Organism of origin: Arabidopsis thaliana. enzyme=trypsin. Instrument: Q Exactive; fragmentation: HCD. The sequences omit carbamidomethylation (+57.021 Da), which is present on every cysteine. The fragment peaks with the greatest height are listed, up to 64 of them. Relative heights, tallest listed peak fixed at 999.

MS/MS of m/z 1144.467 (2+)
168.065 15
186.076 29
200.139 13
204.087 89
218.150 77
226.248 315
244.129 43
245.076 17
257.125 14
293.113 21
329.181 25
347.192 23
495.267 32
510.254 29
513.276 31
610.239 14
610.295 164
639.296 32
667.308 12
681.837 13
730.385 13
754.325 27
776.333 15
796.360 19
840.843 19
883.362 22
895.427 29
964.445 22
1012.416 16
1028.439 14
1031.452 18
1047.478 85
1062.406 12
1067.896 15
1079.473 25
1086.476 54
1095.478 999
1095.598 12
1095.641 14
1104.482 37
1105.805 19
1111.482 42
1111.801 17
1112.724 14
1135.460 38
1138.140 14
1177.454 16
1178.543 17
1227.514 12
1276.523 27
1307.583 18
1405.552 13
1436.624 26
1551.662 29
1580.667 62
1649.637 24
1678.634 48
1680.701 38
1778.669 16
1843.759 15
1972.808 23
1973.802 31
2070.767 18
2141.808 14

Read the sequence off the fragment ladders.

From precursor m/z 1144.467 and charge 2+, the neutral mass comes to 2286.919 Da.

Reading from the C-terminal end, the y series starts at water plus a proton (19.018):
y2 218.150: +199.132 = tentatively A + K, order unknown
y3 347.192: +129.042 = E
y4 510.254: +163.062 = Y
y5 639.296: +129.042 = E
y6 754.325: +115.029 = D
y7 883.362: +129.037 = E
y8 1012.416: +129.054 = E
y9 1111.482: +99.066 = V
y(n) 1678.634: +567.152 = a stretch of undetermined residues
Mass difference, last y ion to MH+: 609.29 = a stretch of undetermined residues

The b ladder begins at 1.007 (a proton) and is read from the N-terminus:
b(n) 495.267: +494.260 = a stretch of undetermined residues
b(n) 610.295: +115.028 = D
b(n) 667.308: +57.013 = G
b(n) 796.360: +129.052 = E
b(n) 895.427: +99.067 = V
b(n) 1177.454: +282.027 = a stretch of undetermined residues
b(n) 1276.523: +99.069 = V
b(n) 1405.552: +129.029 = E
b(n) 1649.637: +244.085 = tentatively D + E, or M(+15.99) + P, order unknown
b(n) 1778.669: +129.032 = E
b(n) 2070.767: +292.098 = tentatively E + Y, order unknown
b(n) 2141.808: +71.041 = A
How far from the last b ion to MH+ minus water? 128.11 = K

So far the sequence reads <gap 494.260>DGEV<gap 282.027>VEEDEYEAK, with masses in place of the unread parts.

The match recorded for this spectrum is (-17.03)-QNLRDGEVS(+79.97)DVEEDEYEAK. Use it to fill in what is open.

494.260 = (-17.03)-QNLR (calculated 494.260)
282.027 = S(+79.97)D (calculated 282.025)
The peptide's calculated mass is 2286.917 Da.

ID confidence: very high
Matched peaks: [(1095.478, "parent-H3PO4++"), (610.295, "b5"), (218.150, "y2"), (1580.667, "y14-H3PO4"), (1678.634, "y14"), (1111.482, "y9"), (1680.701, "b15-H3PO4"), (1135.460, "parent-H2O++"), (639.296, "y5"), (495.267, "b4"), (1973.802, "b17-H3PO4 iso1"), (510.254, "y4"), (1551.662, "b14-H3PO4"), (895.427, "b8"), (1276.523, "b11"), (754.325, "y6"), (1436.624, "b13-H3PO4"), (1079.473, "b10-H3PO4"), (329.181, "y3-H2O"), (1649.637, "b14"), (1972.808, "b17-H3PO4"), (347.192, "y3"), (964.445, "b9-H3PO4"), (883.362, "y7"), (293.113, "int EY"), (840.843, "b15-H3PO4++"), (796.360, "b7"), (2070.767, "b17"), (1307.583, "b12-H3PO4"), (1178.543, "b11-H3PO4"), (245.076, "int ED"), (1012.416, "y8"), (1778.669, "b15"), (1177.454, "b10"), (1843.759, "b16-H3PO4"), (776.333, "b14-H3PO4++"), (2141.808, "b18"), (200.139, "y2-H2O"), (1405.552, "b12"), (667.308, "b6")]